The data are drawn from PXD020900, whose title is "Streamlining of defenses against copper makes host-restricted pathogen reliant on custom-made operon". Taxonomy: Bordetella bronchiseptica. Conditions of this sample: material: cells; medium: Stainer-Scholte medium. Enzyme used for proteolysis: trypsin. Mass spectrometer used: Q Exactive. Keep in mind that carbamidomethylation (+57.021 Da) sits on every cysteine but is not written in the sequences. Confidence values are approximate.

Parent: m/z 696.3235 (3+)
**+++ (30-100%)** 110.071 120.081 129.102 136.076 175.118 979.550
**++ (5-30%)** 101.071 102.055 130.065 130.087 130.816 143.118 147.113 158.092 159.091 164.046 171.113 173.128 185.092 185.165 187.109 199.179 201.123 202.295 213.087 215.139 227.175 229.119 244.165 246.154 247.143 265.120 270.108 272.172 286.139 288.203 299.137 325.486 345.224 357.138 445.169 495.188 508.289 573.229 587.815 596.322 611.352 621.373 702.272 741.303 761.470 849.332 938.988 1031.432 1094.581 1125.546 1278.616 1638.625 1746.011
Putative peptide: RGEDDEFIDGLDNPEIPR, probability 90%
Modifications: none
Elemental formula: C88H135N25O34
Calculated mass: 2085.9603 Da
Precursor mass error: -5.6 ppm
Explained intensity: 28%
Bond coverage: 7 of 17
From protein: Peptide chain release factor 3 (prfC, Q7WDS1)
Stretches of unproven order: R1-D5, D9-N13, P14-I16
Peak identities:
immonium E 102.055
immonium F 120.081
y1-NH3 158.092
y1 175.118
y2 272.172
int. IDG 286.139
b5 573.229
y5 611.352
b6 702.272
b7 849.332
y10 1125.546